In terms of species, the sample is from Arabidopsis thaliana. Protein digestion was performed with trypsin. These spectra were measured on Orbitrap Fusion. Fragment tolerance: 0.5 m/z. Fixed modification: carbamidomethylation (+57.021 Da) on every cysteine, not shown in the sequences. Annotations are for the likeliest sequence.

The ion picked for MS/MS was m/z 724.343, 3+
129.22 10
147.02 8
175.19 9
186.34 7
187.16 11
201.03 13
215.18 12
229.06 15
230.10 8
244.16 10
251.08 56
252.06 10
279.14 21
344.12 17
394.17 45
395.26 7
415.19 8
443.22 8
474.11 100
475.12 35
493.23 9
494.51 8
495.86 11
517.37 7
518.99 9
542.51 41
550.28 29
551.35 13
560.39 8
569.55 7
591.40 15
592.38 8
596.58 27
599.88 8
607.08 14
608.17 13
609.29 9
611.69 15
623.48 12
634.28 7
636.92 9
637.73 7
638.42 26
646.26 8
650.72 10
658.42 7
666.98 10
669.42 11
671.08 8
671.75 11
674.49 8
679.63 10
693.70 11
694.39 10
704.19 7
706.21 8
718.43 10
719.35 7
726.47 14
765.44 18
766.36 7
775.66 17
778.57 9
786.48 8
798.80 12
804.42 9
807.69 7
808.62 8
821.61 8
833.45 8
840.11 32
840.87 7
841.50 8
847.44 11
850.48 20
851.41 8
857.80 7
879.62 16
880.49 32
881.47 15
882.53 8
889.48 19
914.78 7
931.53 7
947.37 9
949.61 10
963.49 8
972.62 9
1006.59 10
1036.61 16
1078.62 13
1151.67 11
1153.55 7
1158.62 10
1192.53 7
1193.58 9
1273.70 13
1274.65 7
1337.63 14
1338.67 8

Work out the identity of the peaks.
147.02 -> y1, 251.08 -> a2, 279.14 -> b2, 394.17 -> b3, 395.26 -> b3 13C, 493.23 -> b4, 518.99 -> y9 2+, 611.69 -> y11 2+ or b11 2+, 669.42 -> y12 2+, 718.43 -> prec-H2O 3+, 775.66 -> y14 2+, 833.45 -> y7-NH3, 840.11 -> y15 2+, 850.48 -> y7, 851.41 -> y7 13C, 880.49 -> y16-H2O 2+, 889.48 -> y16 2+, 949.61 -> y8, 1036.61 -> y9, 1151.67 -> y10, 1337.63 -> y12, 1338.67 -> y12 13C

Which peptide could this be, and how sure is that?
DYDVEVLDADSVKVEEM[Oxidation]AK
Chance of being right: 99%

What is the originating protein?
Translation initiation factor IF-2, chloroplastic (At1g17220, Q9SHI1), residues 466 to 484; the same sequence is also encoded elsewhere (other genes: 1).

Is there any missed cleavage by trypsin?
The chain stayed uncut after K13, which makes 1.